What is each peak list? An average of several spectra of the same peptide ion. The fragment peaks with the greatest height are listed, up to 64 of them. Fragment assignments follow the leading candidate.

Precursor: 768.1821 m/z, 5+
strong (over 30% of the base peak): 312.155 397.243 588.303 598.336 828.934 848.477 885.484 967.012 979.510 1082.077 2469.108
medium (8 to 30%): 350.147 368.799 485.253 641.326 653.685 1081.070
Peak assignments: 485.253 (y3); 598.336 (y4); 848.477 (y6); 979.510 (y7); 828.934 (y14(2+)); 885.484 (y15(2+)); 967.012 (y16(2+)); 1081.070 (y18(2+)); 312.155 (int(PVD)); 350.147 (int(YW)); 588.303 (int(PVDIY))
Ranking:
- EGMLDSEAANYWLPVDIYIGGIEHAIMHLLYFR: probable, 90%
Modified residues: none
Formula: C178H262N42O49S2
Calculated mass: 3835.8742 Da
Bonds covered: 8 of 32
Protein match: Leucine--tRNA ligase (leuS, P07813)
Species: Escherichia coli

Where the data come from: The sample material stems from Escherichia coli. Which fragmentation method? HCD.